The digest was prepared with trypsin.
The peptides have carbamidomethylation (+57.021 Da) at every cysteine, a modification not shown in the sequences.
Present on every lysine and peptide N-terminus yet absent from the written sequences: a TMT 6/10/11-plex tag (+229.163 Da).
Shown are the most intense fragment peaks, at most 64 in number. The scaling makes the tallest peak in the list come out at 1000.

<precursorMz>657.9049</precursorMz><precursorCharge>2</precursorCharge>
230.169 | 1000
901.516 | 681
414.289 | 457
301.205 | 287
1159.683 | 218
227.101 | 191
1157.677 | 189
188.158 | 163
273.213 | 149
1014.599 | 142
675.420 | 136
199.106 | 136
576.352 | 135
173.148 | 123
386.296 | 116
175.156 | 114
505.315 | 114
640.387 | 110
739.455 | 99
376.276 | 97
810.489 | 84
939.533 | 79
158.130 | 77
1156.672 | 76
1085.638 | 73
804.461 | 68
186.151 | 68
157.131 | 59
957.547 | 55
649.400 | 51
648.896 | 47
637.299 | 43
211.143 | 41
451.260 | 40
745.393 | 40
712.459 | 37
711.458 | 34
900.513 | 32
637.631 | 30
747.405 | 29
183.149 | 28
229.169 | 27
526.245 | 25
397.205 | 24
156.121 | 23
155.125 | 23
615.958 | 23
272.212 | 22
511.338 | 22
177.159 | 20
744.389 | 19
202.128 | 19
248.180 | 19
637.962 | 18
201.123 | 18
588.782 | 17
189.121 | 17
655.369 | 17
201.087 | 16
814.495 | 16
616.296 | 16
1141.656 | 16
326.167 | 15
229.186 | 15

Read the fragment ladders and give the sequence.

Given a precursor m/z of 657.9049 and a charge of 2+, the neutral mass equals 1313.795 Da.

y ions, from the C-terminus, starting at water plus a proton (19.018):
y1 376.276: +357.258 = K(+229.16)
y2 505.315: +129.039 = E
y3 576.352: +71.037 = A
y4 675.420: +99.068 = V
y5 804.461: +129.041 = E
y6 901.516: +97.055 = P
y7 1014.599: +113.083 = L/I
Interval from the last y ion to the full peptide (MH+): 300.20 = A with the terminal +229.16

b series, read from the N-terminus, starting from a proton (1.007):
b1 301.205: +300.198 = A with the terminal +229.16
b2 414.289: +113.084 = L/I
b3 511.338: +97.049 = P
b4 640.387: +129.049 = E
b5 739.455: +99.068 = V
b6 810.489: +71.034 = A
b7 939.533: +129.044 = E
From the last b ion to the whole peptide (MH+ - H2O): 357.26 = K(+229.16)

So the match is ALPEVAEK, and its mass works out to 1313.796 Da. Note that the steps do not separate L from I.

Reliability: secure, 99%
Peak annotations: int. LP-CO = 183.149; int. PE-CO = 199.106; int. AE = 201.087; int. LP = 211.143; int. PE = 227.101; whole tag = 230.169; a(1) = 273.213; b(1) = 301.205; int. PEV = 326.167; y(1) = 376.276; a(2) = 386.296; int. PEVA = 397.205; b(2) = 414.289; y(6)²⁺ = 451.260; y(2) = 505.315; b(3) = 511.338; int. PEVAE = 526.245; y(3) = 576.352; b(4) = 640.387; precursor-H2O²⁺ = 648.896; precursor-H2O²⁺ isotope = 649.400; y(4) = 675.420; a(5) = 711.458; b(5) = 739.455; y(5) = 804.461; b(6) = 810.489; y(6) = 901.516; b(7) = 939.533; y(7) = 1014.599